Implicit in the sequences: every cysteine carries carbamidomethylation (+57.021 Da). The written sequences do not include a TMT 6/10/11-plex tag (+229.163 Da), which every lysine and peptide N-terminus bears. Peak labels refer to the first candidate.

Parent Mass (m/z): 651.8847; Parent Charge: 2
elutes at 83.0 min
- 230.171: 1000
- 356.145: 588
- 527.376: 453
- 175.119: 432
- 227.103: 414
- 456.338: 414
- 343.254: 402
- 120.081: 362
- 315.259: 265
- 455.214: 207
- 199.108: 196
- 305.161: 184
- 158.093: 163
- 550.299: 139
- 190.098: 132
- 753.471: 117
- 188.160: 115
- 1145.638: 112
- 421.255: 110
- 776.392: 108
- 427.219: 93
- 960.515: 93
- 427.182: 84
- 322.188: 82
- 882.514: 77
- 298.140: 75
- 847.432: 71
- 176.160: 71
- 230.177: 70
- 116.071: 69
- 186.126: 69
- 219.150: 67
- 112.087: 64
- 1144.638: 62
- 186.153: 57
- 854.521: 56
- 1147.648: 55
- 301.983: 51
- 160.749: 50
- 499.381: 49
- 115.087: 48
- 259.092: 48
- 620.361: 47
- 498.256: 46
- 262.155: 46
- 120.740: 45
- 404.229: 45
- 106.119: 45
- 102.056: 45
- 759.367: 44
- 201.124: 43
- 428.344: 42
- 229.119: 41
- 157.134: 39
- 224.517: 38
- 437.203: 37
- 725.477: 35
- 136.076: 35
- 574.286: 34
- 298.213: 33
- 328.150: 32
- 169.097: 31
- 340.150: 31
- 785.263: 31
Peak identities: 102.056 is immonium E, 112.087 is immonium R-NH3, 120.081 is immonium F, 158.093 is y1-NH3, 169.097 is AP internal, 175.119 is y1, 199.108 is PE-CO internal, 201.124 is EV-CO internal, 227.103 is PE internal, 229.119 is EV internal, 230.171 is tag ion, 259.092 is EE internal, 298.140 is APE internal, 305.161 is y2-NH3, 315.259 is a1, 322.188 is y2, 343.254 is b1, 356.145 is PEE internal, 404.229 is y3-NH3, 421.255 is y3, 427.182 is APEE internal, 428.344 is a2, 455.214 is PEEV internal, 456.338 is b2, 499.381 is a3, 527.376 is b3, 550.299 is y4, 725.477 is a5, 753.471 is b5, 759.367 is y6-NH3, 776.392 is y6, 847.432 is y7, 854.521 is a6, 882.514 is b6, 960.515 is y8
Sequence: LLAPEEVFR
Confidence: very strong, 99%
Mods: only the fixed ones
Chemical formula: C58[13C]4H100N13[15N]O16
Monoisotopic mass: 1301.7546 Da
Precursor mass error: +0.2 ppm
Explained intensity: 80%
Cleavages seen: 7 of 8
Protein's organism: Drosophila melanogaster
Observed mass: 1301.755 Da
Residues the ladder does not order: P4-E5

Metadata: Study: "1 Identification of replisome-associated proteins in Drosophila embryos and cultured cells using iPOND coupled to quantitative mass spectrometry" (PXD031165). The sample is from Drosophila melanogaster. The sample: material: whole embryos; time: 3-5 h after egg laying (post-MZT); extract: iPOND streptavidin pull-down of EdU-labelled nascent chromatin; multiplexed conditions: EdU pulse and thymidine chase replicates. Cleaved with trypsin. Fragmentation type: HCD.